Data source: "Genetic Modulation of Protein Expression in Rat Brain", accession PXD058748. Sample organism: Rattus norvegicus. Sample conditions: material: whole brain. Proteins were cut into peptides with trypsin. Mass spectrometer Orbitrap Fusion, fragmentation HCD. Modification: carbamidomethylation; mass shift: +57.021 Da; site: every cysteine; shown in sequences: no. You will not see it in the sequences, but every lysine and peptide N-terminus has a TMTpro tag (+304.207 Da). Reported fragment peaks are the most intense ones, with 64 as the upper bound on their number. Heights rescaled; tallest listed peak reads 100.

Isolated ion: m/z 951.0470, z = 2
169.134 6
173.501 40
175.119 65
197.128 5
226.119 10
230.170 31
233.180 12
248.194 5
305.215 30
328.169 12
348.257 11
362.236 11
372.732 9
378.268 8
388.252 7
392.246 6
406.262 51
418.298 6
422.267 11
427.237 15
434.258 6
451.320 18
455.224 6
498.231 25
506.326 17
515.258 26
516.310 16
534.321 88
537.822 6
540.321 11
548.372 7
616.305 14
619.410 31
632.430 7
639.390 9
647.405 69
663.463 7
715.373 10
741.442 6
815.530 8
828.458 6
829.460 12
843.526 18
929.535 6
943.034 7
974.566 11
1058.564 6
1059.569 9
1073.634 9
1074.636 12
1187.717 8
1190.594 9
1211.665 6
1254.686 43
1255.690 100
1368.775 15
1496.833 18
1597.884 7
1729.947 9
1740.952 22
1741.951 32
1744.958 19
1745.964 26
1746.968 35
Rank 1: TQLPVMVIVTPQDR [0.99]
PTMs: only the fixed ones
Elemental formula: C78[13C]7H146N20[15N]2O24S
Share of listed intensity explained: 53%
Backbone bonds with an ion: 10 of 13
Annotation: 169.134 is internal PV-CO | 175.119 is y1+ | 197.128 is internal PV | 226.119 is internal PQ | 305.215 is intact tag | 328.169 is internal PVM | 378.268 is a1+ | 406.262 is b1+ | 427.237 is internal PVMV | 498.231 is y4-NH3+ | 506.326 is a2+ | 515.258 is y4+ | 516.310 is b2-H2O+ | 534.321 is b2+ | 540.321 is internal PVMVI | 616.305 is y5+ | 619.410 is a3+ | 639.390 is internal PVMVIV | 647.405 is b3+ | 715.373 is y6+ | 815.530 is a5+ | 828.458 is y7+ | 843.526 is b5+ | 974.566 is b6+ | 1058.564 is y9+ | 1073.634 is b7+ | 1074.636 is b7+ iso1 | 1254.686 is y11+